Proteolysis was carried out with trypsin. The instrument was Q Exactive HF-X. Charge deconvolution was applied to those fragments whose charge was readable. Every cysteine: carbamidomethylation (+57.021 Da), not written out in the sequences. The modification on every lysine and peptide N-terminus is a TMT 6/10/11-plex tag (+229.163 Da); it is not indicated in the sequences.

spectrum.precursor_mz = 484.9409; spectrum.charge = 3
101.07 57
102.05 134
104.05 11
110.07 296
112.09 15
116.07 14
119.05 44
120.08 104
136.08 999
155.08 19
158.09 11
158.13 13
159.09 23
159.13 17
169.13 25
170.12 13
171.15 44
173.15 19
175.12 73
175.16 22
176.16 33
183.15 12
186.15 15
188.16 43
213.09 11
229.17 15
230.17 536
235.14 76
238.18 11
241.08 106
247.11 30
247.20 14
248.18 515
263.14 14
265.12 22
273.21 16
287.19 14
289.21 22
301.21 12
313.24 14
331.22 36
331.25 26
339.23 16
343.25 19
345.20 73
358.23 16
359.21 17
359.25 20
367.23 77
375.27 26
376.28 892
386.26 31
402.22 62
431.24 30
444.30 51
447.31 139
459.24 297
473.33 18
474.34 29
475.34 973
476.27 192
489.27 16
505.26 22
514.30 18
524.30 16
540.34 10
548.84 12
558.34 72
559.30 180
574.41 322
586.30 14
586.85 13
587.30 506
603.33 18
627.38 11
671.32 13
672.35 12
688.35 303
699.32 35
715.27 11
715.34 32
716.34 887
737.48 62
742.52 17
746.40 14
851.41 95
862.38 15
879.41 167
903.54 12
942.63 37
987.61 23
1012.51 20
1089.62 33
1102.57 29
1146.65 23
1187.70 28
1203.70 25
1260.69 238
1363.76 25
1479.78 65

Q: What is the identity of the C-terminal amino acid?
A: K, that is, lysine.

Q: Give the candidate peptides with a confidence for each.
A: DGGQEYVVK
Est. probability: 0.99

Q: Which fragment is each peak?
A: imm Y (136.08), y2+ (475.34), y1+ (376.28), b5+ (716.34), intact tag (230.17), b4+ (587.30), y3+ (574.41), a5+ (688.35), b3+ (459.24), a4+ (559.30), b6+ (879.41), imm E (102.05), a6+ (851.41), int. YV-CO (235.14), b1+ (345.20), b2+ (402.22), y4+ (737.48), imm Q (101.07), b5-NH3+ (699.32), a3+ (431.24), y1-NH3+ (359.25), b6-NH3+ (862.38), int. YV (263.14), y2++ (238.18)

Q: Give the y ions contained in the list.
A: y1, y2, y3 and y4.

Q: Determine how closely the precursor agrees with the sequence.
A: m/z calculated: 484.9415. Resulting error: -1.2 ppm.